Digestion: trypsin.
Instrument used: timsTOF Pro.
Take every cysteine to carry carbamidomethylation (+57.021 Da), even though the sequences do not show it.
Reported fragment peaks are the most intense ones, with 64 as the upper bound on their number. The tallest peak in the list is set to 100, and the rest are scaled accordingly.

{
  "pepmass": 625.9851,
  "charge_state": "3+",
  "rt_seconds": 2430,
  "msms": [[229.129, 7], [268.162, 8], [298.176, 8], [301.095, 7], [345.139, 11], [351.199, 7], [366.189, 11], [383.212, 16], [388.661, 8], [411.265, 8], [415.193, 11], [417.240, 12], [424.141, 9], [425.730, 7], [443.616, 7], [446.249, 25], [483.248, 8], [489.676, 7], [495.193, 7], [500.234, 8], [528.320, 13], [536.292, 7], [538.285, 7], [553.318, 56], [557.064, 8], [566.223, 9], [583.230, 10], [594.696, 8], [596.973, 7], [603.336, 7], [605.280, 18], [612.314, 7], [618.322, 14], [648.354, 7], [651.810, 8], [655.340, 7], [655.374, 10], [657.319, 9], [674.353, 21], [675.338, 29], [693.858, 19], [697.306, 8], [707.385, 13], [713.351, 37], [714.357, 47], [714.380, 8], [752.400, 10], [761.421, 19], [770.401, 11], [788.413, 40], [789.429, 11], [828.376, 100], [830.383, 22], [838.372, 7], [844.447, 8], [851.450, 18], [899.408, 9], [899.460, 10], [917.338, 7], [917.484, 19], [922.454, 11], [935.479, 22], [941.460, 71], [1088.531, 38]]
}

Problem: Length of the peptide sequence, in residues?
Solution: 17 residues.

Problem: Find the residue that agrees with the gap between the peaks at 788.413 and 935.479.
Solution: Gap 147.066: phenylalanine (F), residue mass 147.068.

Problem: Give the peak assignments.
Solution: y3 (383.212); y5 (553.318); y6 (713.351); y7 (828.376); y8 (941.460); y9 (1088.531); y15 2+ (851.450); y16 3+ (596.973); b7 (675.338); b8 (788.413); b9 (935.479); y2-NH3 (229.129); y3-NH3 (366.189); y5-NH3 (536.292); b4-H2O (345.139); b7-H2O (657.319); b8-H2O (770.401); b9-H2O (917.484); PSI internal (298.176)

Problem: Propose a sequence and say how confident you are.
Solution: SSSTKPSIFLDCGIHAR
ID confidence: 0.99
Alternative assignments: none in contention